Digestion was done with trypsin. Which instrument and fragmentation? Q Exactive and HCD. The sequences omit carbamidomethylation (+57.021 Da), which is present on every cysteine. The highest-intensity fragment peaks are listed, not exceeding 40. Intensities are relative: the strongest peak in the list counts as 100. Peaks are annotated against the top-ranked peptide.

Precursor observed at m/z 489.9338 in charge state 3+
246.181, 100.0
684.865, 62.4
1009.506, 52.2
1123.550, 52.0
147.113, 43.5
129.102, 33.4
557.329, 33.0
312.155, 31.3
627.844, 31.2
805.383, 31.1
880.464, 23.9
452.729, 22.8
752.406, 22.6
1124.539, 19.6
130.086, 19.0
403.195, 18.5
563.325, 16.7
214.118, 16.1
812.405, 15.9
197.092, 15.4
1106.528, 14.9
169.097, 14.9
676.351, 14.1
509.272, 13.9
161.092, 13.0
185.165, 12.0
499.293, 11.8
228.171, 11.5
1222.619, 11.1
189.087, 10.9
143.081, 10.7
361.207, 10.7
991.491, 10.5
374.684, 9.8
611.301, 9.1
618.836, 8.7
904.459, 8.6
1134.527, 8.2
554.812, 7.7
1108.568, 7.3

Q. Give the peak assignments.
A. 246.18 y2, 684.87 y12++, 147.11 y1, 129.10 y1-H2O, 557.33 y5, 312.16 PVD internal, 627.84 y11++, 130.09 y1-NH3, 563.33 y10++, 214.12 b2, 197.09 b2-NH3, 676.35 y12-NH3++, 499.29 y9++, 228.17 y2-H2O, 1222.62 b11, 361.21 y3, 991.49 b9-NH3, 618.84 y11-H2O++, 554.81 y10-NH3++

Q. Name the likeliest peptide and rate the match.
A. VNEQGNRIPVDVK
Assignment confidence: high